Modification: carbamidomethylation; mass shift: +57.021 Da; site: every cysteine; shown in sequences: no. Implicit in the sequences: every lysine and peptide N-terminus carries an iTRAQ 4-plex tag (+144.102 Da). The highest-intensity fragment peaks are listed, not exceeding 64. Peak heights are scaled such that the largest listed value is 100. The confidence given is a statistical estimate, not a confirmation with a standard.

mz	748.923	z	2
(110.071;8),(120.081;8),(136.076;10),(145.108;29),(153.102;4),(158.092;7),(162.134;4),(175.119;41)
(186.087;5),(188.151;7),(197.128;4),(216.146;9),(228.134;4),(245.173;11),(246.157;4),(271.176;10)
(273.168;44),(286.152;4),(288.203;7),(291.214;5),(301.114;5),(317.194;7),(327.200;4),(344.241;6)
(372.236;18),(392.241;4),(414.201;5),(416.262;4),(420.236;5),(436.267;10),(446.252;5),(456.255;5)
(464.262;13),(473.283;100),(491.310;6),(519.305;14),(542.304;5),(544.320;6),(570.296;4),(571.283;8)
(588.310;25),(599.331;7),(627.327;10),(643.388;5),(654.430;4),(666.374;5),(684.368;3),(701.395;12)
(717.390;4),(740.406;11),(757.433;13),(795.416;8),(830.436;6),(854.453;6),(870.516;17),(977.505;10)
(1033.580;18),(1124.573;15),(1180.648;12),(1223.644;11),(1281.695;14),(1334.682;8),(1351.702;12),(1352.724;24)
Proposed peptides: {"ATFYLNVLQQR": "confident"}
Molecular formula: C66[13C]3H109N18[15N]O18
Theoretical neutral mass: 1495.8269 Da
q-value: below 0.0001
Protein: Coatomer subunit gamma-2 (Copg2, Q9QXK3)
Residues: 528-538
Observed mass: 1495.831 Da
Order not shown by the fragments: L8-Q10
Ions assigned:
m/z 120.081: imm F
m/z 136.076: imm Y
m/z 145.108: whole tag
m/z 158.092: y1-NH3
m/z 175.119: y1
m/z 188.151: a1
m/z 216.146: b1
m/z 286.152: y2-NH3
m/z 317.194: b2
m/z 327.200: int(LNV)
m/z 436.267: a3
m/z 446.252: b3-H2O
m/z 464.262: b3
m/z 544.320: y4
m/z 599.331: a4
m/z 627.327: b4
m/z 643.388: y5
m/z 740.406: b5
m/z 757.433: y6
m/z 854.453: b6
m/z 870.516: y7
m/z 1033.580: y8
m/z 1180.648: y9
m/z 1281.695: y10

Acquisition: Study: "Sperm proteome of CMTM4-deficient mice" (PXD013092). Material from Mus musculus was analysed. The sample: material: sperm; itraq mix: Cmtm4 knockout and wild type. Digestion: trypsin. Acquired on Q Exactive.